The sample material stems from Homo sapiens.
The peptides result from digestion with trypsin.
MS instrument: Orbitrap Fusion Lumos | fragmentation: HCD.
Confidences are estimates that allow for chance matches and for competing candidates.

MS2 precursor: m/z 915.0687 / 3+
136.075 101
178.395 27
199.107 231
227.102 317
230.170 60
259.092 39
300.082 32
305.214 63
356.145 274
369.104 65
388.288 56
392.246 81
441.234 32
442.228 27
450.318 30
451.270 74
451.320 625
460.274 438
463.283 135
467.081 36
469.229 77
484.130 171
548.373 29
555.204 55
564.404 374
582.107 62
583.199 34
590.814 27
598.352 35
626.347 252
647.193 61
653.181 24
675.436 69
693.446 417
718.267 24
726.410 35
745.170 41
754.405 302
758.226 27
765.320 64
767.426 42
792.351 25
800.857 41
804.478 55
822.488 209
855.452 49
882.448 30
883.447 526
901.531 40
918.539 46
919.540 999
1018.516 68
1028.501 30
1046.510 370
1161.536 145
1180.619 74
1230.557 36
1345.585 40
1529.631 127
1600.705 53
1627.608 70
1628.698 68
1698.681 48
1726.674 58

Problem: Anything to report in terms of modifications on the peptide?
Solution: Yes. On the peptide: a TMTpro tag on the N-terminus, phosphorylation on S8, phosphorylation on S10 and a TMTpro tag on K17.

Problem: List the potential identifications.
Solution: (+304.21)-SAYQEYDS(+79.97)DS(+79.97)DVPEELK(+304.21)
Confidence in the match: 0.99

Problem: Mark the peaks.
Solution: 919.540 [y5], 451.320 [y1], 883.447 [b5], 460.274 [y5++], 693.446 [y3], 564.404 [y2], 1046.510 [b6], 227.102 [internal PE], 754.405 [b4], 356.145 [internal PEE], 626.347 [b3], 199.107 [internal PE-CO], 822.488 [y4], 1161.536 [b7], 463.283 [b2], 136.075 [imm(Y)], 392.246 [b1], 469.229 [internal PEEL], 451.270 [y5-H2O++], 1627.608 [b11-H3PO4], 675.436 [y3-H2O], 1018.516 [a6], 305.214 [cleaved tag], 1726.674 [b12-H3PO4], 804.478 [y4-H2O], 855.452 [a5], 1345.585 [b9-H3PO4], 901.531 [y5-H2O], 259.092 [internal EE], 1230.557 [b8-H3PO4], 598.352 [a3], 726.410 [a4], 1028.501 [b6-H2O]

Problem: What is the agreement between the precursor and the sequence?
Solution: Calculated m/z 915.0689 implies an error of -0.2 ppm.

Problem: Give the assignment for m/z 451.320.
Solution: Assignment for m/z 451.320: y1, i.e. the last residue (K), charge 1+.